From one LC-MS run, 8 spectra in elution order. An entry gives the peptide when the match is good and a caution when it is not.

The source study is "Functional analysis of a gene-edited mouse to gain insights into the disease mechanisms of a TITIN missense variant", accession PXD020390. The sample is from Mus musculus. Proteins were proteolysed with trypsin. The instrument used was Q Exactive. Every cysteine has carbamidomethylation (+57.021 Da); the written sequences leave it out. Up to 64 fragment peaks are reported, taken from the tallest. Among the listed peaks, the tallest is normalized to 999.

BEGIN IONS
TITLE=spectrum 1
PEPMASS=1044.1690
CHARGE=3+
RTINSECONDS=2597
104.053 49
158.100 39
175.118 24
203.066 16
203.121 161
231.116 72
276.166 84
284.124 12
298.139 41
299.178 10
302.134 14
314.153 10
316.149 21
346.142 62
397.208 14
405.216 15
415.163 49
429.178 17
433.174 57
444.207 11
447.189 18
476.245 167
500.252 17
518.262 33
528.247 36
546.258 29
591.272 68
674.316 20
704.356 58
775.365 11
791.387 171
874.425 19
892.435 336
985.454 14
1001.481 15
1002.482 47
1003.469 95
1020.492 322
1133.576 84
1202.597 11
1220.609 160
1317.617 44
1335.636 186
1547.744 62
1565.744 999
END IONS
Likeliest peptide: unknown

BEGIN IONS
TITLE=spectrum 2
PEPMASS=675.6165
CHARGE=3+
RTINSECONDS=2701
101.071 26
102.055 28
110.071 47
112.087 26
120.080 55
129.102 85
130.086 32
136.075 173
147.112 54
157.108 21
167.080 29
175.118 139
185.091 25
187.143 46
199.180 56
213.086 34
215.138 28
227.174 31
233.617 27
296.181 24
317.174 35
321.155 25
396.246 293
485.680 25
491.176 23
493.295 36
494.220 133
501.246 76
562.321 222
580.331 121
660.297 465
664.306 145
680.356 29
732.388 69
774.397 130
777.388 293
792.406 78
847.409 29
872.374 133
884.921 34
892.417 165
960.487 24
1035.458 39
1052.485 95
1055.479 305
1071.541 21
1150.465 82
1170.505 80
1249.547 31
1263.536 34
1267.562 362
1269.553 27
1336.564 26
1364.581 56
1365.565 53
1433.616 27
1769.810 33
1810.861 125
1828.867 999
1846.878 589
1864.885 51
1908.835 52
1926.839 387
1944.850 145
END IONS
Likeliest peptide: no confident match

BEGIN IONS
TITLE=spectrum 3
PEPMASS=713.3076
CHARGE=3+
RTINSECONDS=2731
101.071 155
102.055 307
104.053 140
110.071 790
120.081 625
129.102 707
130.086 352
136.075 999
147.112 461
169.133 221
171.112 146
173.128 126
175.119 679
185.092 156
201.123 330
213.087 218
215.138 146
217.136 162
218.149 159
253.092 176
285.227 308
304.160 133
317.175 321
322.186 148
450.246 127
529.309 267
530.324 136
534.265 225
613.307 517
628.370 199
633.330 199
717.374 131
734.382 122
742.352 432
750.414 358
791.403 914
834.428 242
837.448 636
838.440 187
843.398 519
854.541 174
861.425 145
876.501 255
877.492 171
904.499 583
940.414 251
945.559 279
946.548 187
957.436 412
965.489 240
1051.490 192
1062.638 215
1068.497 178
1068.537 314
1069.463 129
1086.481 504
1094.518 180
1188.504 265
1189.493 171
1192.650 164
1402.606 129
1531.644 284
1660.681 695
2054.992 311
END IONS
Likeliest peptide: none found

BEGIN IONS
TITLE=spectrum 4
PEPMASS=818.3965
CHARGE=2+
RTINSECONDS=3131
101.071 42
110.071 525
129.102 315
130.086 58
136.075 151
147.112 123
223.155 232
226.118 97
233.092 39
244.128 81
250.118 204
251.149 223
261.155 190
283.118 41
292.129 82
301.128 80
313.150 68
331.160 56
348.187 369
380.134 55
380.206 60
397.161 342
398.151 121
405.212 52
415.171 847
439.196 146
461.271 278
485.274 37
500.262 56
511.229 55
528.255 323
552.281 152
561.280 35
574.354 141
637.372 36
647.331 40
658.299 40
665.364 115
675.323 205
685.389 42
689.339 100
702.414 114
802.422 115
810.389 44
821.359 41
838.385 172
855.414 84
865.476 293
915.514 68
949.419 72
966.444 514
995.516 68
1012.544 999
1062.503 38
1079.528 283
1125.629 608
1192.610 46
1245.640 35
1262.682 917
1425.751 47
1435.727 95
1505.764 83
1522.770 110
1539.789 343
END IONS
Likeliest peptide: unknown

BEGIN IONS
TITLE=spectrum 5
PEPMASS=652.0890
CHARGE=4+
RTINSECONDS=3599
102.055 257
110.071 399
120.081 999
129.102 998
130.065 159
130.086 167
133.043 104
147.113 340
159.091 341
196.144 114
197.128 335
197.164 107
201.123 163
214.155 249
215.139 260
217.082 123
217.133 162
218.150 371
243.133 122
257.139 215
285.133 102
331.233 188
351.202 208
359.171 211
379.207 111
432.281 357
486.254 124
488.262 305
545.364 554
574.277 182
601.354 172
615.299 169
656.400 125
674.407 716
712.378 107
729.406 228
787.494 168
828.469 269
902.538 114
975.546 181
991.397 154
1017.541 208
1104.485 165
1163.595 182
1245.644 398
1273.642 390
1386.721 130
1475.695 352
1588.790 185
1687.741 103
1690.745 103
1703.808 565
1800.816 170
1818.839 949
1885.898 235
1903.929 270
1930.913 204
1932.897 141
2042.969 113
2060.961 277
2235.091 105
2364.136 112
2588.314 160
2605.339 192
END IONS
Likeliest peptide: unidentified
A peptide near this m/z would explain some peaks: QIFGQTTIHQHIPFNWDSEFVQLHFGK, 5+, precursor 651.73. Ions: y1 = 147.113 | y3 = 351.202 | y4 = 488.262 | y6 = 729.406 | y7 = 828.469 | y8 = 975.546

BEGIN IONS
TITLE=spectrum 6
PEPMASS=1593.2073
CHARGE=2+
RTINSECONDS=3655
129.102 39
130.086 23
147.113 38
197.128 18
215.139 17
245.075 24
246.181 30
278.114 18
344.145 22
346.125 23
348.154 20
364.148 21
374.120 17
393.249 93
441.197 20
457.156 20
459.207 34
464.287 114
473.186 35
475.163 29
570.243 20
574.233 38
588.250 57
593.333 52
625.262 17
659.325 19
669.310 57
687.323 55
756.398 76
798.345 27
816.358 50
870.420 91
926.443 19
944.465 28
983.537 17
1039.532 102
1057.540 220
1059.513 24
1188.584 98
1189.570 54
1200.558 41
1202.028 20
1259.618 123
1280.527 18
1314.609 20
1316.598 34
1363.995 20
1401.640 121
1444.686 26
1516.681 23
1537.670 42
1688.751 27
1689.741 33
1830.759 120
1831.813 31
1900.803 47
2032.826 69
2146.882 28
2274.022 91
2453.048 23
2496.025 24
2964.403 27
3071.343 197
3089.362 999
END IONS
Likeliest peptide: no reliable match

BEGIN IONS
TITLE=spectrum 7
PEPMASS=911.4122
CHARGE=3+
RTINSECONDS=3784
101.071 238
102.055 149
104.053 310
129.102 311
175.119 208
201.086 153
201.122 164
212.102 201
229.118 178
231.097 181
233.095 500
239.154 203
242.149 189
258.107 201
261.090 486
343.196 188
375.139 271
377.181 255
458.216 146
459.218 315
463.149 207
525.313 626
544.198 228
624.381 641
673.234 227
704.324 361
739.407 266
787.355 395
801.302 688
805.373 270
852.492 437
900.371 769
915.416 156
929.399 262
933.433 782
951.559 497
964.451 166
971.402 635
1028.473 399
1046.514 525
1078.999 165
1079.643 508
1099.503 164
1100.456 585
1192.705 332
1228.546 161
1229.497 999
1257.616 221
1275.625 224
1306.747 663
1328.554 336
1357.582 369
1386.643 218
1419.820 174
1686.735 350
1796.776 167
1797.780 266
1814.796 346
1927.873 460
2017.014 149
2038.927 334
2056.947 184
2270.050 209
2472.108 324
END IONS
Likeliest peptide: unassigned

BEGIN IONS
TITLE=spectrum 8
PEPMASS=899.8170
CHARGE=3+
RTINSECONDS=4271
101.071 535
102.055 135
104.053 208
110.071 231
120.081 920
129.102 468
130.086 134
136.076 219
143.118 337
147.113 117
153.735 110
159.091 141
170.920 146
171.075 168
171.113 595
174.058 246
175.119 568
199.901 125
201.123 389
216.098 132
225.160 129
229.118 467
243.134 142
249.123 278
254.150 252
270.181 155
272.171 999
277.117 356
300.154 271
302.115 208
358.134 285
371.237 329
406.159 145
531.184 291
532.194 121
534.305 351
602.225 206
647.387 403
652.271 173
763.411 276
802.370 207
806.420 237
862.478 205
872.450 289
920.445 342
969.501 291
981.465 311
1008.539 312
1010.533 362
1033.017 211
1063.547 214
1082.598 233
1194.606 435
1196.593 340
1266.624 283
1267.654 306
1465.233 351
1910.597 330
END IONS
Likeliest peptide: not identified